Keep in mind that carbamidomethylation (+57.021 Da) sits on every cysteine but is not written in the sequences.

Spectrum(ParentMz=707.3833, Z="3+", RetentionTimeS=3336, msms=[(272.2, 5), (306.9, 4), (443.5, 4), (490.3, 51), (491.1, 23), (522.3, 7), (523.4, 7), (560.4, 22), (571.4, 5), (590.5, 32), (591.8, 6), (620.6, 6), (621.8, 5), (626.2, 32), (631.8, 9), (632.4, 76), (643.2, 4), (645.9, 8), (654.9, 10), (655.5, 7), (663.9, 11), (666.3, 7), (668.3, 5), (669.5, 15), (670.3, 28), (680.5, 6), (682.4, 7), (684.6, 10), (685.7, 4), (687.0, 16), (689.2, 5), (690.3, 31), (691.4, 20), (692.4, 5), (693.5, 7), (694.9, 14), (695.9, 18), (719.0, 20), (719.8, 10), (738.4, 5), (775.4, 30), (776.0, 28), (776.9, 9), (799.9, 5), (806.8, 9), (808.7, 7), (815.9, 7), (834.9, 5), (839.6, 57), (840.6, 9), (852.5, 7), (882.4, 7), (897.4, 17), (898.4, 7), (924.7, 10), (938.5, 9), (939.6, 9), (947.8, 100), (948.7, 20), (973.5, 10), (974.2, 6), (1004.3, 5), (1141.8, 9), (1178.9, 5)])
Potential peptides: none found
Observed mass: 2119.128 Da

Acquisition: Taxonomy: Mus musculus. Recorded for this sample: strain: C57BL/6J; material: soleus muscle; treatment: hypergravity. Peptides were produced with trypsin as the protease. Which instrument? LTQ Orbitrap Elite. MS2 resolution: low (0.5 m/z tolerance).